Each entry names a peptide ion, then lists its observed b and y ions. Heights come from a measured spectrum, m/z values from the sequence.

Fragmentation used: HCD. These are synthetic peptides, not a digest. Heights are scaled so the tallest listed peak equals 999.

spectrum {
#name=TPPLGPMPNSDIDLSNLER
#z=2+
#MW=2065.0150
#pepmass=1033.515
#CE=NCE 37
m/e  height  assignment
175.119  420  y1
199.108  430  b2
296.160  480  b3
466.266  130  b5
618.321  190  y5
686.839  200  y12^2+
731.405  999  y6
829.396  100  y15^2+
846.432  170  y7
959.516  659  y8
982.991  440  y18^2+
1074.543  80  y9
1161.575  180  y10
1275.618  130  y11
1372.670  909  y12
1503.711  80  y13
1600.764  250  y14
1657.785  320  y15
1770.869  140  y16
1867.922  340  y17
}

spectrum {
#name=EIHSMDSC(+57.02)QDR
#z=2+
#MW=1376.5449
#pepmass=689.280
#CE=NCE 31
m/e  height  assignment
175.119  160  y1
290.146  20  y2
380.193  320  b3
418.204  20  y3
467.225  70  b4
568.216  999  y9^2+
578.235  30  y4
624.758  100  y10^2+
665.267  280  y5
713.292  40  b6
780.294  220  y6
911.335  310  y7
998.367  919  y8
1135.426  160  y9
1203.441  20  b10
}

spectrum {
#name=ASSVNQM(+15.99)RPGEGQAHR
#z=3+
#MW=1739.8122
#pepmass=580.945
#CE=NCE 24
m/e  height  assignment
159.076  130  b2
345.177  40  b4
383.215  30  y3
426.210  50  y8^2+
445.711  30  b8^2+
459.220  30  b5
504.260  160  y9^2+
568.295  40  y5
577.778  250  y10^2+
641.807  180  y11^2+
697.338  20  y6
698.829  999  y12^2+
748.363  260  y13^2+
783.858  40  b15^2+
791.879  539  y14^2+
835.395  80  y15^2+
851.412  60  y8
}

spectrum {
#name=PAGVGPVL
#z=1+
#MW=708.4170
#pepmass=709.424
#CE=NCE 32
m/e  height  assignment
169.097  260  b2
226.119  949  b3
231.170  120  y2
325.187  979  b4
328.223  779  y3
382.208  559  b5
385.245  999  y4
479.261  250  b6
484.313  160  y5
541.334  200  y6
578.330  579  b7
612.372  100  y7
}

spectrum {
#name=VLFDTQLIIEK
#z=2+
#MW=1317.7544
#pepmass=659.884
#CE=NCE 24
m/e  height  assignment
147.113  30  y1
213.160  460  b2
276.155  70  y2
360.228  50  b3
389.239  120  y3
475.255  40  b4
502.324  60  y4
553.808  200  y9^2+
576.303  20  b5
610.350  90  y10^2+
615.408  50  y5
704.361  20  b6
743.466  50  y6
817.445  40  b7
844.514  120  y7
930.529  50  b8
959.541  280  y8
1043.614  20  b9
1106.609  999  y9
1219.693  50  y10
}

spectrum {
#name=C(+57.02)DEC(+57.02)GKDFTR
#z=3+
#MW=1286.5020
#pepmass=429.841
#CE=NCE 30
m/e  height  assignment
175.119  350  y1
276.065  110  b2
276.167  240  y2
333.682  70  y5^2+
362.193  330  y6^2+
405.107  130  b3
423.235  559  y3
442.208  819  y7^2+
506.729  250  y8^2+
538.262  999  y4
564.243  729  y9^2+
666.357  140  y5
723.378  440  y6
883.409  140  y7
}